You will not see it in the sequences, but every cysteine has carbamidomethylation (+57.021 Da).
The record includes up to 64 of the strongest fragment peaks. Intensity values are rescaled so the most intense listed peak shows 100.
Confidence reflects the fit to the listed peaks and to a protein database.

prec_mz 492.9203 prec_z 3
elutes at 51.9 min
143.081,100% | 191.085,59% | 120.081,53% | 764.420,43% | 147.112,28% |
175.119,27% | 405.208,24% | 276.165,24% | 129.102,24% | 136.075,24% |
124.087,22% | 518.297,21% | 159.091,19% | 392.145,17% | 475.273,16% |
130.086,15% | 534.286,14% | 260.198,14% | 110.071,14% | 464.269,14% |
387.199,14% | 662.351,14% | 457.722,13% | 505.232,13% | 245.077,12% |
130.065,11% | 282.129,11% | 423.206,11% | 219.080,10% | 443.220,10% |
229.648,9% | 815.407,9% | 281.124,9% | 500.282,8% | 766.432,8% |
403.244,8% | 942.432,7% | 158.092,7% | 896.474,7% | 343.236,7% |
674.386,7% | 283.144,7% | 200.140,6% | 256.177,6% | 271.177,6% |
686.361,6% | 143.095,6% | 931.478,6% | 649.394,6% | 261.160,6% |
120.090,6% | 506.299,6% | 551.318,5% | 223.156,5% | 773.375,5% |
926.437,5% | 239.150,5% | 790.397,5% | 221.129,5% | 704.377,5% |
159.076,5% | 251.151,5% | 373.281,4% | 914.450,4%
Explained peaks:
mz,ion
175.119,y1 +R
276.165,y2 +T
405.208,y3 +E
518.297,y4 +L
704.377,y5 +W
815.407,y6 +Q(-17.03)
256.177,b2 +VR
403.244,b3 +F
534.286,b4 +M
662.351,b5 +Q
773.375,b6 +Q(-17.03)
387.199,b6++
158.092,y1-NH3
500.282,y4-H2O
686.361,y5-H2O
926.437,y7-NH3
239.150,b2-NH3
120.081,b2-NH3++
942.432,b7-NH3
159.091,immonium W
Hits:
- VRFMQQ(-17.03)WLETR | 70%
- VRFMQ(-17.03)QWLETR | 5%
Neutral mass: 1475.739 Da

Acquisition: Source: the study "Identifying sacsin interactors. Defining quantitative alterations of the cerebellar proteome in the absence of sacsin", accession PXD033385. Species in the dataset: Homo sapiens and Mus musculus. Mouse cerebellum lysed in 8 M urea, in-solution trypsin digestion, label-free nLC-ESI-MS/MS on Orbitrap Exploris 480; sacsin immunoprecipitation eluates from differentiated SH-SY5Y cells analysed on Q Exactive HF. The sample: strain: C57BL/6; material: cerebellum; genotype: wild type; extract: whole tissue lysate (8 M urea); method: Orbitrap Exploris 480. Proteins were proteolysed with trypsin. The spectra were recorded with HCD fragmentation.